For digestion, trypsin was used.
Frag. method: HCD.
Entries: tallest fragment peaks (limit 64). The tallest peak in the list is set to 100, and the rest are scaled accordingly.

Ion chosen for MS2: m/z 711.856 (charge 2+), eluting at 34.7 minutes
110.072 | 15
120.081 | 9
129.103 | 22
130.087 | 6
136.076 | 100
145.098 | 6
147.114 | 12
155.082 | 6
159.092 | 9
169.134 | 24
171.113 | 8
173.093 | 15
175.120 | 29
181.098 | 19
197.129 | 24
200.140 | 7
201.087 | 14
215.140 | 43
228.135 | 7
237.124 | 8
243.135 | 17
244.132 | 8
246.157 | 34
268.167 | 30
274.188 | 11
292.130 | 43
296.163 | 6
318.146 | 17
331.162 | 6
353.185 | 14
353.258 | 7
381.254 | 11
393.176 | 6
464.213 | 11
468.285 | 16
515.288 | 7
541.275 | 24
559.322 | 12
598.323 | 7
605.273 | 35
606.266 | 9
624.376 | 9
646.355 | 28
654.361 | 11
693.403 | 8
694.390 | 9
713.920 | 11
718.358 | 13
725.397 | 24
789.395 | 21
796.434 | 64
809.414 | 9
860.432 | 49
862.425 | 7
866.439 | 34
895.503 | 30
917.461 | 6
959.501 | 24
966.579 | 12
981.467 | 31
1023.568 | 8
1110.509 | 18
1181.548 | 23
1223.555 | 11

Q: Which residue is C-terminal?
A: Arginine [R].

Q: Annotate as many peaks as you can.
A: 175.120 = y_1, 246.157 = y_2, 605.273 = y_5, 718.358 = y_6, 789.395 = y_7, 860.432 = y_8, 959.501 = y_9, 173.093 = b_2, 464.213 = b_4, 541.275 = y_5-CH4SO, 654.361 = y_6-CH4SO, 725.397 = y_7-CH4SO, 796.434 = y_8-CH4SO, 895.503 = y_9-CH4SO, 1023.568 = y_10-CH4SO, 155.082 = b_2-H2O, 318.146 = b_3-H2O, 145.098 = a_2, 393.176 = internal TYQ, 136.076 = imm(Y)

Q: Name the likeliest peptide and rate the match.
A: ATYQVAALPM(+15.99)DAR (prob. 99%)
Probably co-isolated: ELAEDGYSGVEVR/2 at m/z 712.34, with 243.135 = b_2, 274.188 = y_2, 559.322 = y_5, 646.355 = y_6, 809.414 = y_7, 866.439 = y_8, 981.467 = y_9, 1110.509 = y_10, 1181.548 = y_11